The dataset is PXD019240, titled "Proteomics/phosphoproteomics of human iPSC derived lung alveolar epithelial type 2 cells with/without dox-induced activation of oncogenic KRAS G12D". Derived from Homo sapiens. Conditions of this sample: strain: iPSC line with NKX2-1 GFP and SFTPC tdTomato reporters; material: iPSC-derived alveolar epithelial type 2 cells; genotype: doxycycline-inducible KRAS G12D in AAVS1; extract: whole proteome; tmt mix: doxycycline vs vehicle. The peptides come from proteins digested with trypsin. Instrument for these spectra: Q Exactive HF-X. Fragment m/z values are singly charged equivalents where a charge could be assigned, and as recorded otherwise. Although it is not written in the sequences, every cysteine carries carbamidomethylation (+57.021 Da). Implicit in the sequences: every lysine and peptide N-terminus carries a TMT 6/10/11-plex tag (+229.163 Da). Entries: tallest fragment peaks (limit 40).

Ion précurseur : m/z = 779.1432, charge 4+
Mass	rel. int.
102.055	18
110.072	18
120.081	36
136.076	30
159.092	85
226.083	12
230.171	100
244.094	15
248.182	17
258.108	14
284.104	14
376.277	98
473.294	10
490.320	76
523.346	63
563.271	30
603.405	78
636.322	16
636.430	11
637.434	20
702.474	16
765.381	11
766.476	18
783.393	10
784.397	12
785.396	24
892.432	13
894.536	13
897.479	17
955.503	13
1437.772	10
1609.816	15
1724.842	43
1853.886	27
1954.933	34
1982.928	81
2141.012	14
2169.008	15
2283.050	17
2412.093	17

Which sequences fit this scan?
SMDLSEYIIRGDDEEWNEVLNK
Certainty: 0.99

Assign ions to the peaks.
mz,ion
102.055,immonium E
136.076,immonium Y
159.092,immonium W
226.083,int(NE-H2O)
230.171,tag ion
244.094,int(NE)
376.277,y1
473.294,y2-NH3
490.320,y2
563.271,b3
603.405,y3
702.474,y4
784.397,y17³⁺
892.432,b6
1437.772,b10
1609.816,b12
1724.842,b13
1853.886,b14
1954.933,a15
1982.928,b15
2141.012,a16
2169.008,b16
2283.050,b17
2412.093,b18